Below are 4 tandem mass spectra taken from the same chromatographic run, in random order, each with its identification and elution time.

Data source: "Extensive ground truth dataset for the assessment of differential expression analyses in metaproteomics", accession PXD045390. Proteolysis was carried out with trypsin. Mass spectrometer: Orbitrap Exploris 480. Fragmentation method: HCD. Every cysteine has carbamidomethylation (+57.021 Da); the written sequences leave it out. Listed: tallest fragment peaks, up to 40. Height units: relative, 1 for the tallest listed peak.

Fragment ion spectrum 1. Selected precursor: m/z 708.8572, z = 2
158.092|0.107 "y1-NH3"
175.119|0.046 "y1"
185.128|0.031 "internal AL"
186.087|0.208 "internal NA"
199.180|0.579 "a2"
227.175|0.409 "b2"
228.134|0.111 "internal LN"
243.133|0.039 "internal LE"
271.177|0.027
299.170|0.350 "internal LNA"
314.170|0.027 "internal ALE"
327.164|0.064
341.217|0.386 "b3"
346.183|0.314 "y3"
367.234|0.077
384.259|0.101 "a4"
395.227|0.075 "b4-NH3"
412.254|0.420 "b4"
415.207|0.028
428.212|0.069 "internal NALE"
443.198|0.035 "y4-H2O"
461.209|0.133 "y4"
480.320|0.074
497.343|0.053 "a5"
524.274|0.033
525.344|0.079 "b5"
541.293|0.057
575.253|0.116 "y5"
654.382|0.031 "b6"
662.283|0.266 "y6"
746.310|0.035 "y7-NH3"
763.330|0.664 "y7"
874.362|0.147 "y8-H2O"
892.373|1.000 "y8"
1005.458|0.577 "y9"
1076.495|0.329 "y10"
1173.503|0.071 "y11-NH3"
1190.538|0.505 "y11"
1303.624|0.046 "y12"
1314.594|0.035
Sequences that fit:
  ILNALETSNN(deam)GNR [very high, 98%]
RT (min): 63.6

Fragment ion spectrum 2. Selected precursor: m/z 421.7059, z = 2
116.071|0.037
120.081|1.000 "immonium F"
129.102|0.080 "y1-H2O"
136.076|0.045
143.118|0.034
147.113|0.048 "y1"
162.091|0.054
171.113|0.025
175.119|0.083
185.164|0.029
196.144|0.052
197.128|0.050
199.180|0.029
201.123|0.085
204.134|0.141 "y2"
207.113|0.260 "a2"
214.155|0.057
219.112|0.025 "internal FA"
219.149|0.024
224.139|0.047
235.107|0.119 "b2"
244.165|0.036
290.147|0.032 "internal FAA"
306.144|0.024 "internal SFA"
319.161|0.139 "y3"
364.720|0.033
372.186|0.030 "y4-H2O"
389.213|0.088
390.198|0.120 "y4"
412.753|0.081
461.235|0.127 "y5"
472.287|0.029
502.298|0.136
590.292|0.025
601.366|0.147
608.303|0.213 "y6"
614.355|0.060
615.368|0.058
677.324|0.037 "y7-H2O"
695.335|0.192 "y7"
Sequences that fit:
  FSFAAN(deam)GK [very high, 99%]
RT (min): 60.8

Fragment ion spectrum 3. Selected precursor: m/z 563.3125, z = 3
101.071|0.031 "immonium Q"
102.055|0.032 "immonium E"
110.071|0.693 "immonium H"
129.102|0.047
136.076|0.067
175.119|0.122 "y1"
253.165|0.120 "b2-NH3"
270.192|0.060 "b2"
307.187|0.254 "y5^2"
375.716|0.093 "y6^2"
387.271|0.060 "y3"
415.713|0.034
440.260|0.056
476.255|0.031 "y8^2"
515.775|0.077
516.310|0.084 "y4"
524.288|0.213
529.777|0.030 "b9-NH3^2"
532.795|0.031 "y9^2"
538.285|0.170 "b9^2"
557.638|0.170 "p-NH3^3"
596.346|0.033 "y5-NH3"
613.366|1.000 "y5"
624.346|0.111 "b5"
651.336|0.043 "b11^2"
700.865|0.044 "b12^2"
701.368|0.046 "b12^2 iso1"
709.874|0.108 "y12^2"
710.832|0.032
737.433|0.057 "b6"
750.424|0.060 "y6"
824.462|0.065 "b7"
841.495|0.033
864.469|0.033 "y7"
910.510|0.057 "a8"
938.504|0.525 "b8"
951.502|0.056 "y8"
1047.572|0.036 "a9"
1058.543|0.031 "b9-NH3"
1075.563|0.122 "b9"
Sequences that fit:
  LRPQEISNHPEVIR [very high, 99%]
RT (min): 67.2

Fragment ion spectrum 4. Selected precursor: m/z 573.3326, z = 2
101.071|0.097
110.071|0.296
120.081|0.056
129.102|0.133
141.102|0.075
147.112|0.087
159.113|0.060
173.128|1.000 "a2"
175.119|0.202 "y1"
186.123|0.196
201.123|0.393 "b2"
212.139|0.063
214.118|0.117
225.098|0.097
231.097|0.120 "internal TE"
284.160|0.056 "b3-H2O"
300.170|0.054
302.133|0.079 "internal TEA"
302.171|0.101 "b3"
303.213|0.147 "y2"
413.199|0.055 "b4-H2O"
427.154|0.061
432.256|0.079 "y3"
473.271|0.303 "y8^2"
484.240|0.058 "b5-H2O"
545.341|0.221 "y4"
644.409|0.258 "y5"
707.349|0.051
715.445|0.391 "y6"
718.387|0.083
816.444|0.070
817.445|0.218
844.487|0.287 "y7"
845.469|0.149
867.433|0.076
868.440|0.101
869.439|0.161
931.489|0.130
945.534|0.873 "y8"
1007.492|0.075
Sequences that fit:
  SITEAVLEKR [very high, 99%]
RT (min): 52.1